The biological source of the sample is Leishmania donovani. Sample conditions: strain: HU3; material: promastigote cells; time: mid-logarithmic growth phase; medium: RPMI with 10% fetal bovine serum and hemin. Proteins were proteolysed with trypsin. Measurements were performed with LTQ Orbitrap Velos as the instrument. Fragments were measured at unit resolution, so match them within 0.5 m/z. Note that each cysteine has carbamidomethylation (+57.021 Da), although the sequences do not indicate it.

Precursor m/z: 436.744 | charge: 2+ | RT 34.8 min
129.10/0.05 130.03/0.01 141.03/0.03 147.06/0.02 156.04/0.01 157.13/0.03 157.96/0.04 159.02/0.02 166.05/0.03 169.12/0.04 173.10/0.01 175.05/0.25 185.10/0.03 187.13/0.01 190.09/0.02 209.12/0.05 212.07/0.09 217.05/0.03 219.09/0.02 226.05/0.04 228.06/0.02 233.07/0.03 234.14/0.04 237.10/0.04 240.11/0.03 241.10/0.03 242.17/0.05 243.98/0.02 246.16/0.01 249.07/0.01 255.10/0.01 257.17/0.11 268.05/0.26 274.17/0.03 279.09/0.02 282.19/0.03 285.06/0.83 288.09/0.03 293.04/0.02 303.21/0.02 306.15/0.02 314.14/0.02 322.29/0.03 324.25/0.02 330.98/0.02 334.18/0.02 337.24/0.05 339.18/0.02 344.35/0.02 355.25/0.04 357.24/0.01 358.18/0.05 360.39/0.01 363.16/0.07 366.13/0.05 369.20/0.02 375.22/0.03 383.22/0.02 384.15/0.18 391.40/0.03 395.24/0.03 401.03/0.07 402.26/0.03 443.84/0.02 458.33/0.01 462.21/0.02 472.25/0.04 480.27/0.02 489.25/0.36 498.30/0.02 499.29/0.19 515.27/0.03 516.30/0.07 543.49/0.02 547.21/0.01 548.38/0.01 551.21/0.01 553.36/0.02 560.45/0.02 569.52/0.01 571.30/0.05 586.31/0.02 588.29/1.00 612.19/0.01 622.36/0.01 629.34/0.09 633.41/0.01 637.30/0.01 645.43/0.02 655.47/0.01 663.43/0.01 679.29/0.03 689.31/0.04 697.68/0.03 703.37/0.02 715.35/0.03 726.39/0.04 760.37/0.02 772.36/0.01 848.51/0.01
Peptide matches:
  FHVNTVR, near certain, 99%
Modifications: none; Chemical formula: C39H61N13O10; Calculated monoisotopic mass: 871.4664 Da; Intensity explained: 57%; Cleavages seen: 5 of 6; Neutral mass: 871.473 Da
Fragment ions: y_1 175.05, a_2 or y_2-17 257.17, b_2-17 268.05, y_2 274.17, b_2 285.06, y_3-17 358.18, b_3-18 366.13, y_3 375.22, b_3 384.15, y_4-17 472.25, b_4-18 480.27, y_4 489.25, b_4 498.30, y_5 588.29